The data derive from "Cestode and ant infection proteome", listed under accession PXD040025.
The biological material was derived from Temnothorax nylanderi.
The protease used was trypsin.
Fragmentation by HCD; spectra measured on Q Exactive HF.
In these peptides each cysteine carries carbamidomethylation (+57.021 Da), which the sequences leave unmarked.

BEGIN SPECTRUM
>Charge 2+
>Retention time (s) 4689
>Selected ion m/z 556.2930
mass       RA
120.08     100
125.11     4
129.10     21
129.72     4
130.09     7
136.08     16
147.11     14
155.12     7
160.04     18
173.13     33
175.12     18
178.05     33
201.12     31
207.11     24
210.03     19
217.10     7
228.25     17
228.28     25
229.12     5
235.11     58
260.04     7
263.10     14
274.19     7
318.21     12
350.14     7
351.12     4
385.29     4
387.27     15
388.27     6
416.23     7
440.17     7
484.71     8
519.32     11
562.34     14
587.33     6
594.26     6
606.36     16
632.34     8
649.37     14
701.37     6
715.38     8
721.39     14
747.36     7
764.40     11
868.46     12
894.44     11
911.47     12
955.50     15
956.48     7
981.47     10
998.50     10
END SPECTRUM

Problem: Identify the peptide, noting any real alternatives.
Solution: LSFDSPFK[+43.0058]K [0.90]

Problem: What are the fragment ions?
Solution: 120.08 (imm. F), 129.10 (y1-H2O), 130.09 (y1-NH3), 147.11 (y1), 173.13 (a2), 201.12 (b2), 318.21 (y2), 350.14 (internal-SFD), 416.23 (internal-PFK[+43.0058]), 562.34 (y4), 632.34 (y5-NH3), 649.37 (y5), 764.40 (y6), 894.44 (y7-NH3), 911.47 (y7), 981.47 (y8-NH3), 998.50 (y8)

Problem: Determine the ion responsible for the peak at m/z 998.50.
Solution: The peak at m/z 998.50 is the ion y8, which here means the last 8 residues (SFDSPFKK), charge 1+.

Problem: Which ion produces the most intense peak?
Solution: m/z 120.08 is assigned as imm. F, that is, the immonium ion of phenylalanine.